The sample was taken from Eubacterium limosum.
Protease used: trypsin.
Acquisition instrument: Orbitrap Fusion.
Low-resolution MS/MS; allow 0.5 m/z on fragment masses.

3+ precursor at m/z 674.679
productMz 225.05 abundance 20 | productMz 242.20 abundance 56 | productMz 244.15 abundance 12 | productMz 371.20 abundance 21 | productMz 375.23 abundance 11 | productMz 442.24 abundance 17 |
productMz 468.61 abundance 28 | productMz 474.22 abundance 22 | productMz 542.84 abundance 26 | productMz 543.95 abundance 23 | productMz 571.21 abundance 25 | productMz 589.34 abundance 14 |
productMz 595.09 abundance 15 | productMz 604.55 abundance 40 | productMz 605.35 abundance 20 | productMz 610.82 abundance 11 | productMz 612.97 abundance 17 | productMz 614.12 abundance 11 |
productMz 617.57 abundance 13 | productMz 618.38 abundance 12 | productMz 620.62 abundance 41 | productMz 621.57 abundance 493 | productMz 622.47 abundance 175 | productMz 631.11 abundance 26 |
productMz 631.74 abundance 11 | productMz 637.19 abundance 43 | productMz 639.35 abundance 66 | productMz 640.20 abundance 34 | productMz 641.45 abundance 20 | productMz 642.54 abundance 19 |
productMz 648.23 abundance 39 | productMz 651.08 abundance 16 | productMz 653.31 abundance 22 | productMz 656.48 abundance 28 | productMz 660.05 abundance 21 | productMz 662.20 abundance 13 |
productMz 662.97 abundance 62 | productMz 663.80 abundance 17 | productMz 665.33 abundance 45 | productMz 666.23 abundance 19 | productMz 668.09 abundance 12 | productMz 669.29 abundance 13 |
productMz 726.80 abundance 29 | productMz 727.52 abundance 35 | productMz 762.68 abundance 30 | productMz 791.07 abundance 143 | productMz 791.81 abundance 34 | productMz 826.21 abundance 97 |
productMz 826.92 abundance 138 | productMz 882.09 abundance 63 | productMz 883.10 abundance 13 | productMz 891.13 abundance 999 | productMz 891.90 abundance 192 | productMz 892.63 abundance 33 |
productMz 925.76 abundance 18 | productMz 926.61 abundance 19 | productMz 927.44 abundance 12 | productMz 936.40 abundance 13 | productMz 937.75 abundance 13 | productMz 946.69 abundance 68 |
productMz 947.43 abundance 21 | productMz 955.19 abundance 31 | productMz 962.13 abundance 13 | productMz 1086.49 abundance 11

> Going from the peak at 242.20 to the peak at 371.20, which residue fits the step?
The separation is 129.00, consistent with glutamate (E) at residue mass 129.04.

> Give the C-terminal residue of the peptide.
The residue is lysine (K).

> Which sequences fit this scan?
IQEAGAVLVGGHSVDDTEPK (99%)

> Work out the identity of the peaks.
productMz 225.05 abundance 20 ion b2-NH3 | productMz 242.20 abundance 56 ion b2 | productMz 244.15 abundance 12 ion ? | productMz 371.20 abundance 21 ion b3 | productMz 375.23 abundance 11 ion ? | productMz 442.24 abundance 17 ion ? |
productMz 468.61 abundance 28 ion ? | productMz 474.22 abundance 22 ion y4 | productMz 542.84 abundance 26 ion y10 2+ | productMz 543.95 abundance 23 ion ? | productMz 571.21 abundance 25 ion ? | productMz 589.34 abundance 14 ion ? |
productMz 595.09 abundance 15 ion ? | productMz 604.55 abundance 40 ion ? | productMz 605.35 abundance 20 ion ? | productMz 610.82 abundance 11 ion ? | productMz 612.97 abundance 17 ion ? | productMz 614.12 abundance 11 ion ? |
productMz 617.57 abundance 13 ion ? | productMz 618.38 abundance 12 ion ? | productMz 620.62 abundance 41 ion ? | productMz 621.57 abundance 493 ion ? | productMz 622.47 abundance 175 ion ? | productMz 631.11 abundance 26 ion ? |
productMz 631.74 abundance 11 ion ? | productMz 637.19 abundance 43 ion ? | productMz 639.35 abundance 66 ion ? | productMz 640.20 abundance 34 ion ? | productMz 641.45 abundance 20 ion ? | productMz 642.54 abundance 19 ion ? |
productMz 648.23 abundance 39 ion ? | productMz 651.08 abundance 16 ion ? | productMz 653.31 abundance 22 ion ? | productMz 656.48 abundance 28 ion ? | productMz 660.05 abundance 21 ion b14 2+ | productMz 662.20 abundance 13 ion ? |
productMz 662.97 abundance 62 ion ? | productMz 663.80 abundance 17 ion ? | productMz 665.33 abundance 45 ion ? | productMz 666.23 abundance 19 ion ? | productMz 668.09 abundance 12 ion ? | productMz 669.29 abundance 13 ion ? |
productMz 726.80 abundance 29 ion y14 2+ | productMz 727.52 abundance 35 ion ? | productMz 762.68 abundance 30 ion y15 2+ | productMz 791.07 abundance 143 ion y16 2+ | productMz 791.81 abundance 34 ion ? | productMz 826.21 abundance 97 ion y17 2+ |
productMz 826.92 abundance 138 ion ? | productMz 882.09 abundance 63 ion ? | productMz 883.10 abundance 13 ion ? | productMz 891.13 abundance 999 ion y18 2+ | productMz 891.90 abundance 192 ion ? | productMz 892.63 abundance 33 ion ? |
productMz 925.76 abundance 18 ion ? | productMz 926.61 abundance 19 ion ? | productMz 927.44 abundance 12 ion ? | productMz 936.40 abundance 13 ion ? | productMz 937.75 abundance 13 ion ? | productMz 946.69 abundance 68 ion ? |
productMz 947.43 abundance 21 ion ? | productMz 955.19 abundance 31 ion y19 2+ | productMz 962.13 abundance 13 ion ? | productMz 1086.49 abundance 11 ion ?

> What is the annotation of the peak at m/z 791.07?
The signal at m/z 791.07 is annotated y16 2+: the last 16 residues (GAVLVGGHSVDDTEPK), charge 2+.